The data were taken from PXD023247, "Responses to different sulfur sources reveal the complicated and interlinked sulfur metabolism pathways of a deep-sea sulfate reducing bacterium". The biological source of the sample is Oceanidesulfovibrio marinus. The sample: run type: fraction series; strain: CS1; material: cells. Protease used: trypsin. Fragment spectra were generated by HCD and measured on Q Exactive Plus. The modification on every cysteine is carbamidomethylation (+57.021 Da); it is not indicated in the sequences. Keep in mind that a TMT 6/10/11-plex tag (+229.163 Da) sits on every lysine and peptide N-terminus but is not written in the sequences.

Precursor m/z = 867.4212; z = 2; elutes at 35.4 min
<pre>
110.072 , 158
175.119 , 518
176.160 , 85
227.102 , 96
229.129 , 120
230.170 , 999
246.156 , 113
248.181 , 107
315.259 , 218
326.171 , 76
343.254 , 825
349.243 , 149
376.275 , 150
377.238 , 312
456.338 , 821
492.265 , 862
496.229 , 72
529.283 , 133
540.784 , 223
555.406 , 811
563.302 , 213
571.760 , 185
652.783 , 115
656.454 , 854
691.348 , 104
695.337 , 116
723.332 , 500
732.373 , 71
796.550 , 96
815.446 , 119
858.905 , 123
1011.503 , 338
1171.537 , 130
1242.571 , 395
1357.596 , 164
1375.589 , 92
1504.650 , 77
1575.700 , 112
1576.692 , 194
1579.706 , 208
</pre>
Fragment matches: 175.12 -> y1+, 246.16 -> y2+, 1011.50 -> y10+, 1171.54 -> y11+, 1242.57 -> y12+, 1357.60 -> y13+, 377.24 -> b1+, 492.27 -> b2+, 563.30 -> b3+, 723.33 -> b4+, 1375.59 -> b11+, 229.13 -> y2-NH3+, 349.24 -> a1+, 695.34 -> a4+, 858.91 -> prec-NH3++, 230.17 -> cleaved tag
Match: FDACPN[Ammonia-loss]GCVAAIAR (55%)
Observed mass: 1732.828 Da